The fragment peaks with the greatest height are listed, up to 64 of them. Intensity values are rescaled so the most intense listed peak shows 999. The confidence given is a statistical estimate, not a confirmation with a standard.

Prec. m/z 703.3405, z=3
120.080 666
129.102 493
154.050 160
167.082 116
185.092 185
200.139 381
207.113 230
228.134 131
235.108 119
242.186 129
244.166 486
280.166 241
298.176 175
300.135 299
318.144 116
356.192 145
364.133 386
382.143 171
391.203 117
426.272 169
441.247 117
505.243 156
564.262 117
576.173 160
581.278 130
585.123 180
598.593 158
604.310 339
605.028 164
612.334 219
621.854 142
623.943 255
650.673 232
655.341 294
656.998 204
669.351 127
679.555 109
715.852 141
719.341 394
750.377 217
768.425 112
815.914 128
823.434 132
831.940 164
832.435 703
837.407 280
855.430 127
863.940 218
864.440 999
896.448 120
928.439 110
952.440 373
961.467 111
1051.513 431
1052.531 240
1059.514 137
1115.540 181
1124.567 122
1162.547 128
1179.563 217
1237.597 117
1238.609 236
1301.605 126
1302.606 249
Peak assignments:
244.166	y2
391.203	y3
505.243	y4
604.310	y5
719.341	y6
961.467	y8
1115.540	y10
1301.605	y12
863.940	y16²⁺
235.108	b2
382.143	b3
129.102	y1-H2O
441.247	y4-CH4SO
655.341	y6-CH4SO
768.425	y7-CH4SO
831.940	y16-CH4SO²⁺
855.430	y16-NH3²⁺
318.144	b3-CH4SO
364.133	b3-H2O
207.113	a2
280.166	internal PSL-H2O
298.176	internal PSL
426.272	internal PSLK
612.334	internal PSLKGE
120.080	immonium F
Plausible peptides:
  FSM(+15.99)PSLKGEGPELDVNM(+15.99)PK: very strong, 99%
Modified residues: oxidation on M3 and oxidation on M17; Calculated mass: 2106.9966 Da; Precursor error: +1.5 ppm; Matched intensity: 41%; Cleavages seen: 10 of 18; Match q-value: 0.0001; Protein: AHNAK nucleoprotein (Ahnak, E9Q616); Taxon: Mus musculus; Observed mass: 2107.000 Da

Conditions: Organism(s): Mus musculus. Sample details: material: keratinocytes; genotype: Cre-inducible TurboID-MAP3K1 transgenic. The peptides come from proteins digested with trypsin. These are HCD spectra acquired on Orbitrap Eclipse.